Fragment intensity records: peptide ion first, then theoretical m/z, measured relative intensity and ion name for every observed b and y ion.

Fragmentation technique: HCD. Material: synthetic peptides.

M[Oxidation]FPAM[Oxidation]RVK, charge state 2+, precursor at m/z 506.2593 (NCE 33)
147.113 13 y(1)
295.111 14 b(2)
359.207 49 y(6)++
392.164 2 b(3)
402.282 3 y(3)
432.742 4 y(7)++
549.318 5 y(4)
620.355 11 y(5)
717.408 100 y(6)
864.476 6 y(7)

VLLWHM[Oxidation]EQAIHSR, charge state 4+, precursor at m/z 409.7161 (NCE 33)
175.119 18 y(1)
200.109 27 y(3)++
213.160 19 b(2)
256.651 8 y(4)++
262.151 35 y(2)
292.169 4 y(5)++
356.198 2 y(6)++
375.514 20 y(9)+++
399.210 100 y(3)
420.720 2 y(7)++
437.540 11 y(10)+++
475.235 6 y(11)+++
494.237 11 y(8)++
512.294 39 y(4)
562.767 41 y(9)++
583.331 36 y(5)
655.807 9 y(10)++
711.390 16 y(6)
840.432 25 y(7)
925.460 3 b(7)
987.468 11 y(8)
1124.527 2 y(9)

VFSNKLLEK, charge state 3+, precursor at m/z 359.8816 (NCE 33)
147.113 100 y(1)
247.144 9 b(2)
276.155 37 y(2)
315.713 5 y(5)++
372.734 7 y(6)++
389.239 56 y(3)
416.250 28 y(7)++
489.785 12 y(8)++
502.324 50 y(4)
630.419 32 y(5)
744.461 21 y(6)
831.493 41 y(7)

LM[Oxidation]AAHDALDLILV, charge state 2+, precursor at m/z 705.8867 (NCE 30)
118.086 2 y(1)
231.170 59 y(2)
261.127 2 b(2)
344.254 1 y(3)
363.666 2 b(7)++
420.208 2 b(8)++
477.721 91 b(9)++
534.263 40 b(10)++
540.260 2 b(5)
590.805 6 b(11)++
655.287 4 b(6)
726.324 7 b(7)
839.408 9 b(8)
954.435 72 b(9)
1067.519 100 b(10)
1180.603 42 b(11)